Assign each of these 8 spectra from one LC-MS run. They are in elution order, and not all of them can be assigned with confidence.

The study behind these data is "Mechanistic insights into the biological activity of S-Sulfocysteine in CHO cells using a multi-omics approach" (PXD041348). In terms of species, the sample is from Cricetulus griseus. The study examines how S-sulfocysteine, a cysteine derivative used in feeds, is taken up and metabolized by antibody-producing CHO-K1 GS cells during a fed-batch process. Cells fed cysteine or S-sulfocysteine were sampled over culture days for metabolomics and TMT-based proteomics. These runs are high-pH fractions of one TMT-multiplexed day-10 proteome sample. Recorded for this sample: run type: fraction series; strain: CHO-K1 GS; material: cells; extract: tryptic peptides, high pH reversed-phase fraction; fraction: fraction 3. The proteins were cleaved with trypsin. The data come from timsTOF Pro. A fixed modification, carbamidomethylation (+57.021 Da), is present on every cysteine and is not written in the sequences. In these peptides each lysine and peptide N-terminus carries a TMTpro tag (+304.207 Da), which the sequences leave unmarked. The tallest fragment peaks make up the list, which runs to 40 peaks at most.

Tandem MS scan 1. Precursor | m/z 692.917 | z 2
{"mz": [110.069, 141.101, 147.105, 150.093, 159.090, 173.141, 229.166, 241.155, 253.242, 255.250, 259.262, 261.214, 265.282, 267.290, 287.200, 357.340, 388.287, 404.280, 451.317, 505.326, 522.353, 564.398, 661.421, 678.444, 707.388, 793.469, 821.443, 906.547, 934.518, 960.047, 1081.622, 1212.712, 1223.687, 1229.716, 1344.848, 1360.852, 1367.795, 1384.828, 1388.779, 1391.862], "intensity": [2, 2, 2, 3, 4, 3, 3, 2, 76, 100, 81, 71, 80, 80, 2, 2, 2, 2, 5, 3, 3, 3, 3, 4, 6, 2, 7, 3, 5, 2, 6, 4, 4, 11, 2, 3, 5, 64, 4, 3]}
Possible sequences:
1) SSLDNLK (moderate, 80%)
Neutral mass: 1383.819 Da
Matched peaks: 451.32: y1; 564.40: y2; 661.42: y3-NH3; 678.44: y3; 707.39: b4; 793.47: y4; 821.44: b5; 906.55: y5; 934.52: b6; 1384.83: prec

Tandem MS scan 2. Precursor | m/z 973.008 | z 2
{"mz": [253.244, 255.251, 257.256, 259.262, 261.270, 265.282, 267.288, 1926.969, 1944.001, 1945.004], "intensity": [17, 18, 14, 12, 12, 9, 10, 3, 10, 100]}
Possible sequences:
1) NGAEGIGTGWSCK (low, 60%)
Neutral mass: 1944.001 Da
Matched peaks: 1945.00: prec

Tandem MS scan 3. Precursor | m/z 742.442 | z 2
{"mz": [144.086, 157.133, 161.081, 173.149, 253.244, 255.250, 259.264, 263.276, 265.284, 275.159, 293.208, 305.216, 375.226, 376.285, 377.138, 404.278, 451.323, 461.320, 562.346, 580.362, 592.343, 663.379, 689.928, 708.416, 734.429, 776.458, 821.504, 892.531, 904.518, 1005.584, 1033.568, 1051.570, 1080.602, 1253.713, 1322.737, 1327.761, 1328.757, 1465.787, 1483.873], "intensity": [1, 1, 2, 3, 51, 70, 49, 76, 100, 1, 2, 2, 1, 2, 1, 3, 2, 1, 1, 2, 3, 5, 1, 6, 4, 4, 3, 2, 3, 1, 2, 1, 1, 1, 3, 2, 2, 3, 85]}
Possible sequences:
1) VGMALQEK (high, 90%)
Modifications: only the fixed ones | Protein match: aldose reductase (Akr1b1, G3HH30) | Neutral mass: 1482.869 Da
Matched peaks: 305.22: tag ion; 376.29: a1; 404.28: b1; 451.32: y1; 562.35: y2-H2O; 580.36: y2; 592.34: b3; 663.38: b4; 708.42: y3; 776.46: b5; 821.50: y4; 892.53: y5; 904.52: b6; 1005.58: y6-H2O; 1033.57: b7; 1080.60: y7; 1483.87: prec

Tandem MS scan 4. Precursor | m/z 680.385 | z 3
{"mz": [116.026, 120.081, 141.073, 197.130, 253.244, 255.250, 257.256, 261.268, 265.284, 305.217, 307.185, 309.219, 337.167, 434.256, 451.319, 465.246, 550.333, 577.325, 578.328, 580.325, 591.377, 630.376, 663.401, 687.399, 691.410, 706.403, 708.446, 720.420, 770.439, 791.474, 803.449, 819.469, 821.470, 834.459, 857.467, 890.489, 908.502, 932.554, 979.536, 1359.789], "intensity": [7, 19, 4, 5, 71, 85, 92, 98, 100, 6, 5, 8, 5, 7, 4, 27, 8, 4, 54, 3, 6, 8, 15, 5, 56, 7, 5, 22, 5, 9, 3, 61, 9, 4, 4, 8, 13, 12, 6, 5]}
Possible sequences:
1) CLLQIQASTGET[-18.0106]K (low, 60%)
2) CLLQIQASTGE[-18.0106]TK (very low, 25%)
Protein match: Mitochondrial carnitine/acylcarnitine carrier protein (Slc25a20, G3IB81) | Neutral mass: 2038.133 Da
Matched peaks for the leading candidate: 451.32: y1; 465.25: b1; 550.33: a2; 578.33: b2; 663.40: y3; 691.41: b3; 720.42: y4; 791.47: a4; 803.45: y5-H2O; 819.47: b4; 821.47: y5; 890.49: y6-H2O; 908.50: y6; 932.55: b5; 979.54: y7

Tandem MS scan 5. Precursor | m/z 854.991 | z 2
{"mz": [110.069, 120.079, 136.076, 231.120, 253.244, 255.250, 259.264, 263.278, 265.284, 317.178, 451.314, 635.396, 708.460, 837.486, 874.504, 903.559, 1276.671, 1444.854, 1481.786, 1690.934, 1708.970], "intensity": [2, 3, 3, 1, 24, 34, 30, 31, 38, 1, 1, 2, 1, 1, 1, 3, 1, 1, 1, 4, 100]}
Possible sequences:
1) FSGYIESGLK (moderate, 80%)
Neutral mass: 1707.967 Da
Matched peaks: 120.08: immonium F; 136.08: immonium Y; 451.31: y1; 708.46: y4; 837.49: y5; 1708.97: prec

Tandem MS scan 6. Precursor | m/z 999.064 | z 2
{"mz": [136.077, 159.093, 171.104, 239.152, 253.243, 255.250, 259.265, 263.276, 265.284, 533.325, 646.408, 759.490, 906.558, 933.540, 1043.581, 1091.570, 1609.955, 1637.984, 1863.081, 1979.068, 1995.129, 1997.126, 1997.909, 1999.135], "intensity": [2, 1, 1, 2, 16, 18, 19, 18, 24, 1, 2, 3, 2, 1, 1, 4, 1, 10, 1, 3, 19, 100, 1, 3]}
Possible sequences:
1) EVLLFPAMKPED (high, 90%)
Modifications: only the fixed ones | Protein match: Lysine--tRNA ligase (KARS1, P37879) | Neutral mass: 1996.113 Da
Matched peaks: 533.33: b2; 646.41: b3; 759.49: b4; 906.56: b5; 1091.57: y7; 1637.98: b9; 1997.13: prec

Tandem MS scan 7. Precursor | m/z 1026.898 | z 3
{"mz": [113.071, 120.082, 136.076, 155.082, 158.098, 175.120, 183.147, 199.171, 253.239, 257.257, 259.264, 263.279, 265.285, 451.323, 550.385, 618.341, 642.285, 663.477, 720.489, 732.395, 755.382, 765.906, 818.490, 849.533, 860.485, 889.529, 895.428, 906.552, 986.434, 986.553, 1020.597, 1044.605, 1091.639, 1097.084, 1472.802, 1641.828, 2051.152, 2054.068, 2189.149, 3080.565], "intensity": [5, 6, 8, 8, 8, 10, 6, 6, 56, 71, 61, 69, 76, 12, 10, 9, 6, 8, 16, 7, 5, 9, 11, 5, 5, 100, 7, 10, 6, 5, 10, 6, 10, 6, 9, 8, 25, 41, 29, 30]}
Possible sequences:
1) SLLEAAPGPEGFGLCALANGEGLVK (high, 90%)
Modifications: only the fixed ones | Neutral mass: 3077.672 Da
Matched peaks: 120.08: immonium F; 451.32: y1; 550.39: y2; 663.48: y3; 720.49: y4; 818.49: b5; 849.53: y5; 889.53: b6; 906.55: y6; 1020.60: y7; 1091.64: y8

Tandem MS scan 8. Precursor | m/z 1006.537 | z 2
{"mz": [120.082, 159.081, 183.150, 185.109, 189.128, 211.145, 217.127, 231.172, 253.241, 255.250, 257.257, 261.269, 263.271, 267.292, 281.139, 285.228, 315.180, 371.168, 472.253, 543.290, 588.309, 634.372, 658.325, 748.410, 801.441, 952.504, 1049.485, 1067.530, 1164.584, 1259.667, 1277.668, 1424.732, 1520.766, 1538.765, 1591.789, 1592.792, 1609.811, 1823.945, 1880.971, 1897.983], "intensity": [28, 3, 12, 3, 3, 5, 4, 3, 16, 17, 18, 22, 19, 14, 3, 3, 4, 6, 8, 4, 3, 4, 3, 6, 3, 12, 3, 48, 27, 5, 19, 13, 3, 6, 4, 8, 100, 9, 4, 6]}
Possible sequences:
1) TEVNGFDPLFNAITGL (very high, 99%)
Modifications: only the fixed ones | Protein match: Structural maintenance of chromosomes protein (Smc2, A0A9J7JAN7) | Neutral mass: 2011.059 Da
Matched peaks: 120.08: immonium F; 183.15: int(PL-CO); 211.15: int(PL); 472.25: int(PLFN); 543.29: int(PLFNA); 634.37: b3; 748.41: b4; 952.50: b6; 1067.53: b7; 1164.58: b8; 1259.67: b9-H2O; 1277.67: b9; 1424.73: b10; 1520.77: b11-H2O; 1538.77: b11; 1592.79: b12-NH3; 1609.81: b12; 1823.95: b14; 1880.97: b15